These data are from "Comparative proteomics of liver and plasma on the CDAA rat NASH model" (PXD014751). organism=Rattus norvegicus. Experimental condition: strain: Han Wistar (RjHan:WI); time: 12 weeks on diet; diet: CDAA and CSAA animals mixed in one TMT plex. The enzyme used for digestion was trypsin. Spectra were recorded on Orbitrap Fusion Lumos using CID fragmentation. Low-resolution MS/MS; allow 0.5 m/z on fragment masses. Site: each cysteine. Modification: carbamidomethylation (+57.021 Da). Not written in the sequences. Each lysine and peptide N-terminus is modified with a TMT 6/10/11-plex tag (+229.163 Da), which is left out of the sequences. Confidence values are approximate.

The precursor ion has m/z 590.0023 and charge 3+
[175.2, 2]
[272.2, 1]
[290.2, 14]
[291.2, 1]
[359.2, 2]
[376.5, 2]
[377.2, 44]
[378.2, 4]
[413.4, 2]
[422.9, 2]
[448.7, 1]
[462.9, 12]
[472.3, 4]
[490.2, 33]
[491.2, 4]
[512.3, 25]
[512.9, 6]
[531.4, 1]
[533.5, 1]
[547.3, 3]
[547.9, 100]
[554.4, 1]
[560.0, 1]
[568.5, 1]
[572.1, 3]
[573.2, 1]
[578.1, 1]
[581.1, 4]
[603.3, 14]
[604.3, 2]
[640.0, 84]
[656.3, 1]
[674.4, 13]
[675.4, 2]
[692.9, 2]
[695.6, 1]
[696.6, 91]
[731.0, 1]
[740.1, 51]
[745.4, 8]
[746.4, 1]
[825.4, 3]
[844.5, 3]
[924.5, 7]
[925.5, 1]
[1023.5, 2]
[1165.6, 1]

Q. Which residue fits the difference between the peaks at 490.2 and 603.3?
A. Gap: 113.1 | Match: leucine or isoleucine (L/I) | Residue mass: 113.1

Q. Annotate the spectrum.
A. y2 +DR = 290.2 | y4 +LS = 490.2 | y5 +L = 603.3 | y6 +A = 674.4 | y7 +A = 745.4 | y8 +V = 844.5 | y8^2+ = 422.9 | b5 = 825.4 | b6 +V = 924.5 | b6^2+ = 462.9 | b7 +V = 1023.5 | b7^2+ = 512.3 | b8^2+ +A = 547.9 | b9 +A = 1165.6 | b10^2+ +L = 640.0 | b12^2+ +LS = 740.1 | b1 or y3 = 377.2 | y13^2+ or b11^2+ = 696.6 | y4 M+1 = 491.2 | y5 M+1 = 604.3 | y6 M+1 = 675.4 | y7 M+1 = 746.4 | b6 M+1 = 925.5

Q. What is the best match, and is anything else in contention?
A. FGFPFVVAALLSDR
Conf.: almost certain

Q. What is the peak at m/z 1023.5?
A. m/z 1023.5: b7, the first 7 residues (FGFPFVV), charge 1+.

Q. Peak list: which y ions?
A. y2, y4, y5, y6, y7 and y8.

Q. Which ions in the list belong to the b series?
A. b5, b6, b7, b8, b9, b10 and b12.

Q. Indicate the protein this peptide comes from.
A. 2-oxo-4-hydroxy-4-carboxy-5-ureidoimidazoline decarboxylase (Urad, M0RCU5), residues 115 to 128.